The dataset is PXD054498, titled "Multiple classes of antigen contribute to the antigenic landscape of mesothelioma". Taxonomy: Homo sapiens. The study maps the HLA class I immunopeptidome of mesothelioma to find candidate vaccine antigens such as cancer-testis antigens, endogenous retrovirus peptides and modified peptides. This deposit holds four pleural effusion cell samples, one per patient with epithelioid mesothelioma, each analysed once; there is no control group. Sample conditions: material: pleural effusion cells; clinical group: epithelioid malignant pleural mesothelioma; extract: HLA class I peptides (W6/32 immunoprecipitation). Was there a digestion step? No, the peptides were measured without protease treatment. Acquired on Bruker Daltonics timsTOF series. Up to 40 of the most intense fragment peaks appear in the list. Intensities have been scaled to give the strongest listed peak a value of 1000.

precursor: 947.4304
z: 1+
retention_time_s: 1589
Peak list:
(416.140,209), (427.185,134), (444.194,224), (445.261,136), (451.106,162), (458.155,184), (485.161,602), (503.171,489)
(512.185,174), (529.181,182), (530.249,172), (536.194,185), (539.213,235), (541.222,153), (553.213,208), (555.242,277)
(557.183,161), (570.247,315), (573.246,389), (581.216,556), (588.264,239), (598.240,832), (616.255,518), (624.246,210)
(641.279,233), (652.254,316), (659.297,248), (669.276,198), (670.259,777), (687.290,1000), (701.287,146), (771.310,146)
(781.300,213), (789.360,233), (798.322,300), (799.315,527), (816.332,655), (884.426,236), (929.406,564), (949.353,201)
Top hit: NEDGSLAEL [99%]
PTMs: none; Formula: C38H62N10O18; Theoretical neutral mass: 946.4244 Da; Mass error: -1.3 ppm; Intensity explained: 48%; Bonds covered: 5 of 8; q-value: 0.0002; Species: Homo sapiens; Measured neutral mass: 946.423 Da; Order taken from the database: N1-G4
Fragment ions:
m/z 445.261: y4
m/z 416.140: b4
m/z 503.171: b5 +S
m/z 616.255: b6 +L
m/z 687.290: b7 +A
m/z 816.332: b8 +E
m/z 485.161: b5-H2O
m/z 598.240: b6-H2O
m/z 669.276: b7-H2O
m/z 670.259: b7-NH3
m/z 798.322: b8-H2O
m/z 588.264: a6
m/z 659.297: a7